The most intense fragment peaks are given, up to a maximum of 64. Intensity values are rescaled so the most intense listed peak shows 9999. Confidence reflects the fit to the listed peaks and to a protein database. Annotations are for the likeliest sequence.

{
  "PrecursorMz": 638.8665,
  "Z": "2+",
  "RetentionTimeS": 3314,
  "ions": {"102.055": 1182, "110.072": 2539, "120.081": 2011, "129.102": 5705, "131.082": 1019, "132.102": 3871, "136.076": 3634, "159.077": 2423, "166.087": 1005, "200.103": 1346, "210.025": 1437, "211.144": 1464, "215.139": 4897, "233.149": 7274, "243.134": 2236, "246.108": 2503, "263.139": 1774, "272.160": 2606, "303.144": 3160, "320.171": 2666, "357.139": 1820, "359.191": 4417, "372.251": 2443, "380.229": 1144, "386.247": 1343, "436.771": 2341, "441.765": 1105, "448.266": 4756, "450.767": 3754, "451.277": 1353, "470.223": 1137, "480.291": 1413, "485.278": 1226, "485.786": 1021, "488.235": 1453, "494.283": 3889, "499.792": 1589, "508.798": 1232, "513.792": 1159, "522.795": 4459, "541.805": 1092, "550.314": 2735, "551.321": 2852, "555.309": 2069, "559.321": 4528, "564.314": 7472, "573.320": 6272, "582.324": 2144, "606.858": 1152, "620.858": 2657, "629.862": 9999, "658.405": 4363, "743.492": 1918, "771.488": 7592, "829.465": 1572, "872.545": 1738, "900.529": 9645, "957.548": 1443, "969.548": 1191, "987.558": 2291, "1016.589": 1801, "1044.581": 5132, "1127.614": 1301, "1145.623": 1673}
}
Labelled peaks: [(132.102, "y1+ +L"), (233.149, "y2+ +T"), (829.465, "y8+"), (320.171, "b2+ +YR"), (448.266, "b3+ +K"), (658.405, "b5+ +PL"), (771.488, "b6+ +L"), (386.247, "b6++"), (900.529, "b7+ +E"), (450.767, "b7++"), (987.558, "b8+ +S"), (494.283, "b8++"), (1044.581, "b9+ +G"), (522.795, "b9++"), (1145.623, "b10+ +T"), (573.320, "b10++"), (215.139, "y2-H2O+"), (272.160, "y3-H2O+"), (359.191, "y4-H2O+"), (488.235, "y5-H2O+"), (303.144, "b2-NH3+"), (441.765, "b7-H2O++"), (969.548, "b8-H2O+"), (485.278, "b8-H2O++"), (513.792, "b9-H2O++"), (1127.614, "b10-H2O+"), (564.314, "b10-H2O++"), (743.492, "a6+"), (1016.589, "a9+"), (629.862, "precursor-H2O++"), (131.082, "GT-CO internal"), (159.077, "GT internal"), (211.144, "PL internal"), (243.134, "LE internal"), (246.108, "SGT internal"), (102.055, "E immonium"), (136.076, "Y immonium")]
Top hit: YRKPLLESGTL
Estimated probability: 0.99
Theoretical neutral mass: 1275.7187 Da | Explained intensity: 71% | Protein match: Ubiquitin-like modifier-activating enzyme 1 (UBA1, P22314) | Organism: Homo sapiens

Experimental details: Sample source (organism): Homo sapiens. Conditions of this sample: material: prefrontal cortex, sarkosyl-insoluble filament extract; clinical group: FTLD-TDP type C; extract: sarkosyl-insoluble, chymotrypsin digest; fraction: 4. Protease used: chymotrypsin. The mass spectrometer used was Q Exactive Plus, with HCD as the fragmentation method.